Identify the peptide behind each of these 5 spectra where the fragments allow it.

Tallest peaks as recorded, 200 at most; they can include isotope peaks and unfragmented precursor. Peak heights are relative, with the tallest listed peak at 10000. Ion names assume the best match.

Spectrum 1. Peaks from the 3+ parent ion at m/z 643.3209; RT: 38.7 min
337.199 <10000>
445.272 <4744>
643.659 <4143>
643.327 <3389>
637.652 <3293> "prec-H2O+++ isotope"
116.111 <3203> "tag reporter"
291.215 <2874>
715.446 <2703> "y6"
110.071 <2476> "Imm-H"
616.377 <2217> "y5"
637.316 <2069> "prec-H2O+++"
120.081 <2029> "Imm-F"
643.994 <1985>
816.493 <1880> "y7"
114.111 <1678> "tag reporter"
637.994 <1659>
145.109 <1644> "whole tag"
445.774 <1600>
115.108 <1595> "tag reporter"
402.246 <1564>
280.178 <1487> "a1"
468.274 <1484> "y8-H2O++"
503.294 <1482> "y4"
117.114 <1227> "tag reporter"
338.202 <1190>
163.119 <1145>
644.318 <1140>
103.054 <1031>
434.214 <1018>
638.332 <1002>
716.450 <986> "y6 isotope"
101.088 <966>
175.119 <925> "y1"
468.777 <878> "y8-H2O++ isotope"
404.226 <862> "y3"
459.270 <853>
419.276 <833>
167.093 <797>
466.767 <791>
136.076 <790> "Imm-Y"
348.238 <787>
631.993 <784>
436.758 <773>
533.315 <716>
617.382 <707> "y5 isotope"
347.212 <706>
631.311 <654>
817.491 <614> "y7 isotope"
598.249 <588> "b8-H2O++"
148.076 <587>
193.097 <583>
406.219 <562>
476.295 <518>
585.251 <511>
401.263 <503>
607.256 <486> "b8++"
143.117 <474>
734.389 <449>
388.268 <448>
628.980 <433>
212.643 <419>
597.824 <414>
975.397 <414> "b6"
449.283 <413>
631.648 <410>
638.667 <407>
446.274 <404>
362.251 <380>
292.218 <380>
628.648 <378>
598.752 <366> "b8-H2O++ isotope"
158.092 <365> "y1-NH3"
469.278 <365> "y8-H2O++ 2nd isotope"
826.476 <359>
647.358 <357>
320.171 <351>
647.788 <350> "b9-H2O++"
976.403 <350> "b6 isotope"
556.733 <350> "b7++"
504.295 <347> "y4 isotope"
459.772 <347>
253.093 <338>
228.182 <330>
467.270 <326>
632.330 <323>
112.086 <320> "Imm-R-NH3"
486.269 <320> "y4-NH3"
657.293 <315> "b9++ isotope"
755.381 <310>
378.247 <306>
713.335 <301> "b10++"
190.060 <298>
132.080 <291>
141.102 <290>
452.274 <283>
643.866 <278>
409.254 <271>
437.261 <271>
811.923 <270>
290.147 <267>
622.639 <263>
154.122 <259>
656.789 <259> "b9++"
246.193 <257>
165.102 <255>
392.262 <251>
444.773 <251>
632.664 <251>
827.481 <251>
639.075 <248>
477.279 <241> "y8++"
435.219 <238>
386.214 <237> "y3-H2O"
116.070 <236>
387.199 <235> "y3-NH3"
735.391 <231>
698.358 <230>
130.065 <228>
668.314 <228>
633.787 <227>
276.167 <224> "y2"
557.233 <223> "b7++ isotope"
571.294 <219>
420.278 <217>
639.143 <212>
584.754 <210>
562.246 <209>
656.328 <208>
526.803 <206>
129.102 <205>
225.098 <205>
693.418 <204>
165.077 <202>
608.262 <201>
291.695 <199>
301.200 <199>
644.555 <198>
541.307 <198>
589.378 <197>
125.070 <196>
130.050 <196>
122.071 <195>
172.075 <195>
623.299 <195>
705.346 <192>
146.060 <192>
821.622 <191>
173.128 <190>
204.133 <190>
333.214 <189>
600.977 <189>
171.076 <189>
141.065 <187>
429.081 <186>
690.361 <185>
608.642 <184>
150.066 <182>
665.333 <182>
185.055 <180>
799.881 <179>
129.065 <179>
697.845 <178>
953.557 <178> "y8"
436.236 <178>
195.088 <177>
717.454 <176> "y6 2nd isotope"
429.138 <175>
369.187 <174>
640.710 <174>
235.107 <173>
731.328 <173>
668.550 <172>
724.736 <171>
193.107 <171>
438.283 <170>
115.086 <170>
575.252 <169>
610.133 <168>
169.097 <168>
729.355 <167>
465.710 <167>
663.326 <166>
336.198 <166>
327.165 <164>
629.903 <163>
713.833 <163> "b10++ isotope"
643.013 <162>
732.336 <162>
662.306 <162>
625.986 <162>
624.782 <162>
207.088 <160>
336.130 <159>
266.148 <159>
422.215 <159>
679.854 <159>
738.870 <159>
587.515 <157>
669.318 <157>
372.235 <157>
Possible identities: {"(itraq4)-YSFC(cam)TD(cam)HTVLVQTR": "tentative", "(itraq4)-YSFC(cam)TDH(cam)TVLVQTR": "doubtful"}
The site of the modification is ambiguous.

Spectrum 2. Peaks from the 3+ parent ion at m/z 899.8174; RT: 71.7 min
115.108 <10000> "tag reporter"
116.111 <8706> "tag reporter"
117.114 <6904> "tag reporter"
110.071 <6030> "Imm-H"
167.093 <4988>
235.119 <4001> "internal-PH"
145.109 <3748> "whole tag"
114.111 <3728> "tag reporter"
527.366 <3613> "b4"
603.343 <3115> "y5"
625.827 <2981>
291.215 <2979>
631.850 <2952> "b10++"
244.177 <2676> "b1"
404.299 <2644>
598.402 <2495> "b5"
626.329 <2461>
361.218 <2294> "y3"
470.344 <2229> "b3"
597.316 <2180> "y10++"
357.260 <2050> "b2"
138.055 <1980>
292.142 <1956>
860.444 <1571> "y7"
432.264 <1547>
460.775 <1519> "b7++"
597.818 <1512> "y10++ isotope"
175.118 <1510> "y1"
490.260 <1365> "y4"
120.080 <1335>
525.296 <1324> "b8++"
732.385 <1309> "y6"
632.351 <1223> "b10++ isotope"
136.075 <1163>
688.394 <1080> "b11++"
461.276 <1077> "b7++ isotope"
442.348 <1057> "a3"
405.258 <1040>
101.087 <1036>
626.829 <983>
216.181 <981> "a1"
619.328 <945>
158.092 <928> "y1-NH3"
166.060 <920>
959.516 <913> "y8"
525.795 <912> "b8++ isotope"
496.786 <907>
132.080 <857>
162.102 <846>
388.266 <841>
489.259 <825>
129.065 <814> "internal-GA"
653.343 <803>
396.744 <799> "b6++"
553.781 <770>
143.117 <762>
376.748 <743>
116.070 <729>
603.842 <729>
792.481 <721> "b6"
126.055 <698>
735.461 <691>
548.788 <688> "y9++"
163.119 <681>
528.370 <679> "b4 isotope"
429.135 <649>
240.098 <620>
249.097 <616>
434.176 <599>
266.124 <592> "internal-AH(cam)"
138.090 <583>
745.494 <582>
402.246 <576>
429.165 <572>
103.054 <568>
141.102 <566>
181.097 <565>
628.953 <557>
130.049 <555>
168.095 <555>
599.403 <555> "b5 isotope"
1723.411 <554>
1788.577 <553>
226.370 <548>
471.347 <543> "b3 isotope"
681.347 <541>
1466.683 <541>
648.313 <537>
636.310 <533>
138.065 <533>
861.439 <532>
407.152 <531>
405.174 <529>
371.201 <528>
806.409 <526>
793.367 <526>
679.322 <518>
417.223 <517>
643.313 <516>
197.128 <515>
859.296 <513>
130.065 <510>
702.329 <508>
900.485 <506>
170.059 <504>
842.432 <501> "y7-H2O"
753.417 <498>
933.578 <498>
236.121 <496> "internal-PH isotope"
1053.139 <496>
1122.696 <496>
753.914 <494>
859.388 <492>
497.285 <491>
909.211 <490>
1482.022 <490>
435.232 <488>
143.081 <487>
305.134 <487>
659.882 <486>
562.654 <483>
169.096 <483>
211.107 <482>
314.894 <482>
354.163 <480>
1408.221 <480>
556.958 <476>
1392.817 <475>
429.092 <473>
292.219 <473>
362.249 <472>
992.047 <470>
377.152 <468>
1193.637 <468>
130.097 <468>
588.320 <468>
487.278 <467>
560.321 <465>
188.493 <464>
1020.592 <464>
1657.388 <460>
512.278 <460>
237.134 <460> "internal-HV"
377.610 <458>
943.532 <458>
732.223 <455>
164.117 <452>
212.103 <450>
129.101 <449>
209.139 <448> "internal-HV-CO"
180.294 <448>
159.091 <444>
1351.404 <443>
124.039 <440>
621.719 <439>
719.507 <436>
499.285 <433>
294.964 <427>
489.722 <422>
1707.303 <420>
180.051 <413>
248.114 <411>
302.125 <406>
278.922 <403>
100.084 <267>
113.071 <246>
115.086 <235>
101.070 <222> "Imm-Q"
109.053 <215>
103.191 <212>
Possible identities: {"(itraq4)-VILGAH(cam)QEVNLEPHVQEIEVSR": "leaning"}

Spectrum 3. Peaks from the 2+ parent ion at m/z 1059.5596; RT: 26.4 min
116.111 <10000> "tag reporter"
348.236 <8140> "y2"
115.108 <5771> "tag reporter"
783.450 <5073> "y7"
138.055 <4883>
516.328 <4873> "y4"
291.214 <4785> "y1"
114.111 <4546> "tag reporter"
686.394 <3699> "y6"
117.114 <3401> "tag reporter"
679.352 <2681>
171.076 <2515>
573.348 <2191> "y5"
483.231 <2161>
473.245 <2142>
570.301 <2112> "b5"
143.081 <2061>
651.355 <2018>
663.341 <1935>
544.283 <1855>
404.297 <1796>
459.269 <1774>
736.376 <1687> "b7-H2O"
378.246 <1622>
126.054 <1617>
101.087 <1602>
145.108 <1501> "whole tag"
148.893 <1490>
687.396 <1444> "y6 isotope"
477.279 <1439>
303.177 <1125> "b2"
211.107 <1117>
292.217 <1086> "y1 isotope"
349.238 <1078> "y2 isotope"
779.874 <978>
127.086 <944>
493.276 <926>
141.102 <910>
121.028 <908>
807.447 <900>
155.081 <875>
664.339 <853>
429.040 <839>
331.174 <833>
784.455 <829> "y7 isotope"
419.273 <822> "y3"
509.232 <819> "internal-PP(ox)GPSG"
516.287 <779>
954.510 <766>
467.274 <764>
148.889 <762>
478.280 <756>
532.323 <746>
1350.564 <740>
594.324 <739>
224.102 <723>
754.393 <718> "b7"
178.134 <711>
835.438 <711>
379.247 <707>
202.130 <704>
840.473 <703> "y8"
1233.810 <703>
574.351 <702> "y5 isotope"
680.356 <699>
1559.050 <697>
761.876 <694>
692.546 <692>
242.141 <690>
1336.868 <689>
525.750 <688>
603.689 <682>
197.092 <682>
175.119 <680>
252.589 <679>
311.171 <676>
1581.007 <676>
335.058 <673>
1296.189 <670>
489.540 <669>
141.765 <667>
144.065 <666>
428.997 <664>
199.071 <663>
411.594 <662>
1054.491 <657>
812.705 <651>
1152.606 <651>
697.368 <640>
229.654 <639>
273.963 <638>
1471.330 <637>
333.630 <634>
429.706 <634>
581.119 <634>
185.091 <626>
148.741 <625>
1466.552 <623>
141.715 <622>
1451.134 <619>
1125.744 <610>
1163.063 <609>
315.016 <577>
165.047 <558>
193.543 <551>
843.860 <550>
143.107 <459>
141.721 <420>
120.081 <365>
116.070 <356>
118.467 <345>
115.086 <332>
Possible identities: {"(itraq4)-TGPP(ox)GPSGISGPP(ox)GPP(ox)GPAGK(itraq4)": "leaning"}

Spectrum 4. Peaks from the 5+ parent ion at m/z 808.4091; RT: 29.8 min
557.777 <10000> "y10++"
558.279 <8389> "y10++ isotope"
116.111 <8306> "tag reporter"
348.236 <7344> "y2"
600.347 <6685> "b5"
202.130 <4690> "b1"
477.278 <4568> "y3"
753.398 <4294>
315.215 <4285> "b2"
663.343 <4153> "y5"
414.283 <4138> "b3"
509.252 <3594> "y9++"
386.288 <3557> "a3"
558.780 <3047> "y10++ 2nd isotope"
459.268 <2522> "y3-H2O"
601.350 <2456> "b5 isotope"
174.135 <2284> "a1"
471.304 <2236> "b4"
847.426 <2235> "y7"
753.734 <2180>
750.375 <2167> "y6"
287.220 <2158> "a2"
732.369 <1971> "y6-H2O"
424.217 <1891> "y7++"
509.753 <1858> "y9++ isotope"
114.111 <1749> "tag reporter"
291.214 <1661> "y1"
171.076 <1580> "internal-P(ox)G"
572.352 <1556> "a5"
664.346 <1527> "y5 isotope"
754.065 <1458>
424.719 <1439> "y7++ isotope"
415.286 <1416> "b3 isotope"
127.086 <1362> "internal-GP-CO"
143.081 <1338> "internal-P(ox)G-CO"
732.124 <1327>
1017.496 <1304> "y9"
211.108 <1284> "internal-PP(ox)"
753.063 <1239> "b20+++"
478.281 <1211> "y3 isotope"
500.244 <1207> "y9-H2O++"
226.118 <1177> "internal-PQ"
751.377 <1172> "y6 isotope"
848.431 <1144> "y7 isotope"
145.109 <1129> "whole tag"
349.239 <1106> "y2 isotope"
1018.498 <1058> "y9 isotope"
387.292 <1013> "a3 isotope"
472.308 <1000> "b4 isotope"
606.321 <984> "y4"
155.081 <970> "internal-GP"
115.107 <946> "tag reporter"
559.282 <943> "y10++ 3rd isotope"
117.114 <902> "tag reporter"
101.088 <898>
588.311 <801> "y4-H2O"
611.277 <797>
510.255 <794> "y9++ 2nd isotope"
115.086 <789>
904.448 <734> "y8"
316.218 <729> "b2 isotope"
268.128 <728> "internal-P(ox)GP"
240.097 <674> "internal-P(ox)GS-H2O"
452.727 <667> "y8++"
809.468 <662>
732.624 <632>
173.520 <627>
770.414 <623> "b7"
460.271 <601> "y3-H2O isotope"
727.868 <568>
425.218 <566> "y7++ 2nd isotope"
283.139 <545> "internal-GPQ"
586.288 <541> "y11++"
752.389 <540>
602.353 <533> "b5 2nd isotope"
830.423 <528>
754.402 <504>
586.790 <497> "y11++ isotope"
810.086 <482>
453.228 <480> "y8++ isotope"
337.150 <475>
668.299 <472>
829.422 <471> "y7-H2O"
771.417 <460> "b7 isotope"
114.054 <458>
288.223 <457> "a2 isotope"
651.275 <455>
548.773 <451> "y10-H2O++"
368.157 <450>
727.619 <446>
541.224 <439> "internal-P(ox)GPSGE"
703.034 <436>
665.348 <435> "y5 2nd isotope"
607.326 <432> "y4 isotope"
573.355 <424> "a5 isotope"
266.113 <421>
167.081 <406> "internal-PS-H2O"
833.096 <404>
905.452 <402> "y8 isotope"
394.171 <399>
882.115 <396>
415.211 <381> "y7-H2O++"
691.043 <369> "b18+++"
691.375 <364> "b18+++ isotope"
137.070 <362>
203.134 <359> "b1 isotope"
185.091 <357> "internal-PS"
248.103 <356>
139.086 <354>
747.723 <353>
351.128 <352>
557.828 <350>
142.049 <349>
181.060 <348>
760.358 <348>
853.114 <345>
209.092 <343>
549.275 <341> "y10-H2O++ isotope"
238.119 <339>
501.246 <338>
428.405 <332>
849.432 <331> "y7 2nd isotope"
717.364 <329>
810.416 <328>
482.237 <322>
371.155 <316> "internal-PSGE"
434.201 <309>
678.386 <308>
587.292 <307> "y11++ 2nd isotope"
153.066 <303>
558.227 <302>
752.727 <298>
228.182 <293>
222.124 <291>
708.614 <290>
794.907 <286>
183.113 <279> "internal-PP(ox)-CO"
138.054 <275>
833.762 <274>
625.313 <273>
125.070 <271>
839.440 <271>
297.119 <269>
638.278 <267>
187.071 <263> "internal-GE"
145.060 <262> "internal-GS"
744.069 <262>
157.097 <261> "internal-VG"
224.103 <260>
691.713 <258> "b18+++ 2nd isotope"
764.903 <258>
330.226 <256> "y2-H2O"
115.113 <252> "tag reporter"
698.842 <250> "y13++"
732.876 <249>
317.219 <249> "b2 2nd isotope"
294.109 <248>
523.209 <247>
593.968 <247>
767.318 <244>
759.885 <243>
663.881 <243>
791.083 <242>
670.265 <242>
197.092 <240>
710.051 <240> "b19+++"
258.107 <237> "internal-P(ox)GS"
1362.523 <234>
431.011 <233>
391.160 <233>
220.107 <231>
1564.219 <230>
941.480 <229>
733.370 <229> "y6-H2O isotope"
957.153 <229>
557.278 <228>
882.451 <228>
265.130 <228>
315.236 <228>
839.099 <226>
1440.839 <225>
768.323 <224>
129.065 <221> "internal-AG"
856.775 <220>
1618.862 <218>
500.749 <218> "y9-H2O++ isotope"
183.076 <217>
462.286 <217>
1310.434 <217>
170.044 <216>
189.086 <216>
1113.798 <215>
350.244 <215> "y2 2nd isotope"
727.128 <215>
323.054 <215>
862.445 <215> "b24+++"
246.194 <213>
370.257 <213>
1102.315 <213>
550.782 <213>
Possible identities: {"(itraq4)-GLVGEP(ox)GPAGSK(itraq4)GESGNK(itraq4)GEP(ox)GSAGPQGPP(ox)GPSGEEGK(itraq4)": "doubtful"}

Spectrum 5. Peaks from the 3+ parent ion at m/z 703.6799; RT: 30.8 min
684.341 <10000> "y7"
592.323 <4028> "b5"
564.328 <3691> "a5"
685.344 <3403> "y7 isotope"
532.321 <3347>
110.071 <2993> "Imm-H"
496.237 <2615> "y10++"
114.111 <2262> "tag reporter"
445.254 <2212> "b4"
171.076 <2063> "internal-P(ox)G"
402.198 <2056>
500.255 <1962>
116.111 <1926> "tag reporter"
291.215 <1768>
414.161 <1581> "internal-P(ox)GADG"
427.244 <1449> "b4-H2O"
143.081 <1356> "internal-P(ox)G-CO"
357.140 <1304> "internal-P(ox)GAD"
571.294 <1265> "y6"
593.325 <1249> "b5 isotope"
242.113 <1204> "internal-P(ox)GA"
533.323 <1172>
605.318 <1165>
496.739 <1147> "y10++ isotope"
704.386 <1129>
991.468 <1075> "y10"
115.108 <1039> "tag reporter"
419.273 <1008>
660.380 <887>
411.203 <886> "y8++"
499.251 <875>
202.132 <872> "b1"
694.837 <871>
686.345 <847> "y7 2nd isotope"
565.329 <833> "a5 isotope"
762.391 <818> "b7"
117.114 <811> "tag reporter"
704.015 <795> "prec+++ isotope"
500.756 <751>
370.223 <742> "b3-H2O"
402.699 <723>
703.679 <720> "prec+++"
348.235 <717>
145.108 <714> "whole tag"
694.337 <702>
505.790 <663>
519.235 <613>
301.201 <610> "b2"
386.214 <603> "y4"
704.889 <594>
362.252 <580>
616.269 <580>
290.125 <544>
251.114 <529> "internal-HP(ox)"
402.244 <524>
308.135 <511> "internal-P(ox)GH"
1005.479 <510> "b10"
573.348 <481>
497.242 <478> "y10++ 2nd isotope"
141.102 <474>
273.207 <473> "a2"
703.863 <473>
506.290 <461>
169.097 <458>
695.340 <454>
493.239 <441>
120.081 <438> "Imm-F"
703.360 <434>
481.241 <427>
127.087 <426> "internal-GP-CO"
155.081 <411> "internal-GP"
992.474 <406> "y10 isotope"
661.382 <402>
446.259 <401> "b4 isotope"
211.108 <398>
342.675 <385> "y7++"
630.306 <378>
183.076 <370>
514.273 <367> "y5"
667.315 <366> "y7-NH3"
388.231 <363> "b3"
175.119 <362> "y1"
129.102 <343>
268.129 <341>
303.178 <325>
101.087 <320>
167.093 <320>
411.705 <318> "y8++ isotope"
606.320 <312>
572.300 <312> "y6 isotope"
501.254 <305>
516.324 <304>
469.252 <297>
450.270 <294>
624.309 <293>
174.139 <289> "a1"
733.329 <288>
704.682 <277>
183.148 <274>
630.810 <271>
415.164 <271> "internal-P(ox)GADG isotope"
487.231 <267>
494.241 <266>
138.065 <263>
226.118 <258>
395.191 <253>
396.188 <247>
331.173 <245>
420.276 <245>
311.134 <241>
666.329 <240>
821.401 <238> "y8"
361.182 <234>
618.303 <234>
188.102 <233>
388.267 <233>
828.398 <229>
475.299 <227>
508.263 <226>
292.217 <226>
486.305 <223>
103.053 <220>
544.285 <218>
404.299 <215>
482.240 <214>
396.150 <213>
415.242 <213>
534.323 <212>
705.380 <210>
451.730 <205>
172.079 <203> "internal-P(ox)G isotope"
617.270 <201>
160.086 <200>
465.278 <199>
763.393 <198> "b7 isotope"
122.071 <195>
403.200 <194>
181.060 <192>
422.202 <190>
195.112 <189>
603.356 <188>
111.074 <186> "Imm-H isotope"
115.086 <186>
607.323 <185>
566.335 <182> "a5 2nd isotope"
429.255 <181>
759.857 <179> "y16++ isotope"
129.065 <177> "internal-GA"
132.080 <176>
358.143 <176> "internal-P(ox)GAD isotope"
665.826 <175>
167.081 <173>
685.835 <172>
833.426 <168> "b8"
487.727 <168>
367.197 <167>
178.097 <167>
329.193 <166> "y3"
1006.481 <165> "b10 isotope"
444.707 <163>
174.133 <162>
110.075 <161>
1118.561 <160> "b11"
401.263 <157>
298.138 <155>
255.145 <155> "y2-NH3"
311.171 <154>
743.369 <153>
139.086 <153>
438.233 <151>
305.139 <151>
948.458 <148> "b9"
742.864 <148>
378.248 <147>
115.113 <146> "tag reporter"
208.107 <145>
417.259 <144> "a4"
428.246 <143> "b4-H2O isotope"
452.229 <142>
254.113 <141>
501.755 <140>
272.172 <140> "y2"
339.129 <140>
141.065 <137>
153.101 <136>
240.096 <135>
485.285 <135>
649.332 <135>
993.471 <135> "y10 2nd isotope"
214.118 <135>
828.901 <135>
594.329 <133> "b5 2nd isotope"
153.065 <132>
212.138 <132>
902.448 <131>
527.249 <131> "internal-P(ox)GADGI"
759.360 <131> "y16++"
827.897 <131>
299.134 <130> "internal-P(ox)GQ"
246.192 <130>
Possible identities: {"(itraq4)-GVSGFP(ox)GADGIP(ox)GHP(ox)GQGGPR": "leaning"}

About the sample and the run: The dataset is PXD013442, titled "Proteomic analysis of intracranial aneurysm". Taxon: Homo sapiens. The study examines the proteomic basis of intracranial aneurysm formation, rupture and subsequent cerebral vasospasm. Pooled brain vessel tissue and serum from three patient subgroups with intracranial aneurysm and a control group without cerebrovascular disorder were compared by iTRAQ labelling, with each run holding all four groups. The sample: material: brain vessel tissue; groups in itraq mix: control and three intracranial aneurysm subgroups (pooled). Proteolytic enzyme: trypsin. MS/MS on LTQ Orbitrap, fragmentation by HCD.